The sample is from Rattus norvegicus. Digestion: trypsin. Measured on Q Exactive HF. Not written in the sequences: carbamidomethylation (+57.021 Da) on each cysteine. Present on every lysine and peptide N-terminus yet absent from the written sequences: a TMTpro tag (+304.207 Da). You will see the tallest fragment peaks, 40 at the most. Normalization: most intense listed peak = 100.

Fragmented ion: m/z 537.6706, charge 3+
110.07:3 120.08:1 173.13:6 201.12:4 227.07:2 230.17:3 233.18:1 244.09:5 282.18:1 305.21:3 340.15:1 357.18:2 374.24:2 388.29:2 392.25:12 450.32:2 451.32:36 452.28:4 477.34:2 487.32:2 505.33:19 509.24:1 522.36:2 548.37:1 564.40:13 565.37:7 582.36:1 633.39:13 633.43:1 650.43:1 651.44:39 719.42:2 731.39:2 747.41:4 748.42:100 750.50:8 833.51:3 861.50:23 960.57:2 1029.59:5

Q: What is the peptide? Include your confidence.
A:
- SIQDLVSLK (confidence 99%)

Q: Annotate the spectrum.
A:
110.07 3 unassigned
120.08 1 unassigned
173.13 6 internal-SL-CO
201.12 4 internal-SL
227.07 2 unassigned
230.17 3 unassigned
233.18 1 unassigned
244.09 5 internal-QD
282.18 1 unassigned
305.21 3 tag ion
340.15 1 unassigned
357.18 2 internal-IQD
374.24 2 unassigned
388.29 2 unassigned
392.25 12 b1
450.32 2 unassigned
451.32 36 y1
452.28 4 unassigned
477.34 2 a2
487.32 2 b2-H2O
505.33 19 b2
509.24 1 unassigned
522.36 2 unassigned
548.37 1 unassigned
564.40 13 y2
565.37 7 unassigned
582.36 1 unassigned
633.39 13 b3
633.43 1 y3-H2O
650.43 1 unassigned
651.44 39 y3
719.42 2 unassigned
731.39 2 b4-NH3
747.41 4 unassigned
748.42 100 b4
750.50 8 y4
833.51 3 a5
861.50 23 b5
960.57 2 b6
1029.59 5 b7-H2O

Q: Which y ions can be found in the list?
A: y1, y2, y3 and y4.

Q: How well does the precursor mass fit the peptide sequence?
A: That is an error of 0.0 ppm, since the calculated m/z is 537.6706.

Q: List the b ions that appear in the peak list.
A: b1, b2, b3, b4, b5 and b6.

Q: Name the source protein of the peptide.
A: SEC63 homolog, protein translocation regulator (Sec63, A0A8I5ZYJ9), residues 408 to 416.